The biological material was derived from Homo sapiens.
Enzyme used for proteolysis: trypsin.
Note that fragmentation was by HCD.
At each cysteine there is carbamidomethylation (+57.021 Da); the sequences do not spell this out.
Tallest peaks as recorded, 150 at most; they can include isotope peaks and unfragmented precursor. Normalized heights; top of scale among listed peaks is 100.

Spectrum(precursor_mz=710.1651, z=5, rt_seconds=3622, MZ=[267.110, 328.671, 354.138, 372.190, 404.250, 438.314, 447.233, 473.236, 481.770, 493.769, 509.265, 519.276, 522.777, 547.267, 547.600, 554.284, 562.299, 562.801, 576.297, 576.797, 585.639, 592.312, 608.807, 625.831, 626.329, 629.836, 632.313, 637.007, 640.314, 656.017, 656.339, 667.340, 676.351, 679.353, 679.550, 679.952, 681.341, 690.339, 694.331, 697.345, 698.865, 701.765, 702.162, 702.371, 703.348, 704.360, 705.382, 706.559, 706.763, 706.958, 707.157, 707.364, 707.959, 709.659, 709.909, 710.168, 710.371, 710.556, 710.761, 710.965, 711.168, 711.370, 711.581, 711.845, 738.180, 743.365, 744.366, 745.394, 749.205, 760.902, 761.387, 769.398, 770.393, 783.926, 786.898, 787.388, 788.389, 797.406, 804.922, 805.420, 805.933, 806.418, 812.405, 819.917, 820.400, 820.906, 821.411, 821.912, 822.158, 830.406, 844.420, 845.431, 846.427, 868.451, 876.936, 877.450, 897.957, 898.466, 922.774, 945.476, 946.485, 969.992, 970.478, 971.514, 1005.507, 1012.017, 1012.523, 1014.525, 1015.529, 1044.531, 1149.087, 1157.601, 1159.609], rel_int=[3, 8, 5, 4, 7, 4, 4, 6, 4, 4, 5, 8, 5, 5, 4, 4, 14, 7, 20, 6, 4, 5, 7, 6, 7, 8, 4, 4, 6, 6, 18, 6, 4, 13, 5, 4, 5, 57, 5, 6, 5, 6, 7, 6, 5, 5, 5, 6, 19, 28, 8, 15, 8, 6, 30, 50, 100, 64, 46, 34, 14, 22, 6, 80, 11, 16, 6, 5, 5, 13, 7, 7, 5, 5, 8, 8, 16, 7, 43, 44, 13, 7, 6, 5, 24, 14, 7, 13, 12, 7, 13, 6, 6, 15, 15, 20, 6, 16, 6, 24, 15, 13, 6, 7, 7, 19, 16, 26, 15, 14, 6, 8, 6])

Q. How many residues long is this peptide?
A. 31 residues.

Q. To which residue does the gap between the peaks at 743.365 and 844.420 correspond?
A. The step is 101.055; threonine (T) has residue mass 101.048 and matches it.

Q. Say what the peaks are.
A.
404.250	y(4)
519.276	y(5) +D
656.339	y(6) +H
328.671	y(6)^2
743.365	y(7) +S
372.190	y(7)^2
844.420	y(8) +T
945.476	y(9) +T
473.236	y(9)^2
1044.531	y(10) +V
522.777	y(10)^2
1157.601	y(11) +L
629.836	y(12)^2 +T
820.400	y(15)^2 +DEH
547.267	y(15)^3
876.936	y(16)^2 +L
969.992	y(17)^2 +W
1005.507	y(18)^2 +A
1149.087	y(21)^2 +SSL
877.450	b(7)
1014.525	b(8) +H
576.297	b(9)^2 +H
625.831	b(10)^2 +V
769.398	b(13)^2 +SSL
804.922	b(14)^2 +A
897.957	b(15)^2 +W
1012.017	b(17)^2 +LD
797.406	b(20)^3 +EHT
704.360	b(12)-NH3^2
760.902	b(13)-NH3^2
706.559	parent-H2O^5
706.763	parent-NH3^5
267.110	int EH
547.600	y(15)^3 iso1
576.797	b(9)^2 iso1
626.329	b(10)^2 iso1
706.958	parent-NH3^5 iso1
707.157	parent-NH3^5 iso2
707.364	parent-NH3^5 iso3
744.366	y(7) iso1
805.420	b(14)^2 iso1
820.906	y(15)^2 iso1
821.411	y(15)^2 iso2
821.912	y(15)^2 iso3
946.485	y(9) iso1
1012.523	b(17)^2 iso1
1015.529	b(8) iso1

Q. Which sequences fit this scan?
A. (carb)-IQDAHRLHHVSSLAWLDEHTLVTTSHDASVK 99%